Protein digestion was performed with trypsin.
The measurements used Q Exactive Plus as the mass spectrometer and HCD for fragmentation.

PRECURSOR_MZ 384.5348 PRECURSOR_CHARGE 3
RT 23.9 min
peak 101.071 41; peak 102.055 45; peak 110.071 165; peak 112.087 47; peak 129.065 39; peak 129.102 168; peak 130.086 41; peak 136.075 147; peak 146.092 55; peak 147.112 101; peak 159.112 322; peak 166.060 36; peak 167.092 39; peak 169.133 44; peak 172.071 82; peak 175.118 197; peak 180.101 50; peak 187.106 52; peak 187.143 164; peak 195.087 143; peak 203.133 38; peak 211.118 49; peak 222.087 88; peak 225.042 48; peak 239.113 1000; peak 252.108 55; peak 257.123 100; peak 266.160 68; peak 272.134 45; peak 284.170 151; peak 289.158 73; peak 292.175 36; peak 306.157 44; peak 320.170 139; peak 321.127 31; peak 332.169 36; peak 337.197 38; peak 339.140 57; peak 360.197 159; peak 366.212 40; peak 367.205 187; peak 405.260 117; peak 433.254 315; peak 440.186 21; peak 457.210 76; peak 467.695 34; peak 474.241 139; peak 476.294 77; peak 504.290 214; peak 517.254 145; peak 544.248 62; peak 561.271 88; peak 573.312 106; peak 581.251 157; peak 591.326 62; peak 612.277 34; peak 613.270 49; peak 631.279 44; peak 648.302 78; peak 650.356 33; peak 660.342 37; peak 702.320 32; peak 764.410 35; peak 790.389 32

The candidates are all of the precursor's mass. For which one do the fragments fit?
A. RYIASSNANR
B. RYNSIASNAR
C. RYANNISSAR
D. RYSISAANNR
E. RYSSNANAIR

Answer: A

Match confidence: secure, 99%
Fragment matches: 175.118 [y(1)], 289.158 [y(2)], 360.197 [y(3)], 474.241 [y(4)], 561.271 [y(5)], 648.302 [y(6)], 320.170 [b(2)], 433.254 [b(3)], 504.290 [b(4)], 591.326 [b(5)], 272.134 [y(2)-NH3], 457.210 [y(4)-NH3], 544.248 [y(5)-NH3], 631.279 [y(6)-NH3], 702.320 [y(7)-NH3], 573.312 [b(5)-H2O], 660.342 [b(6)-H2O], 292.175 [a(2)], 405.260 [a(3)], 476.294 [a(4)], 112.087 [R-NH3 immonium], 136.075 [Y immonium]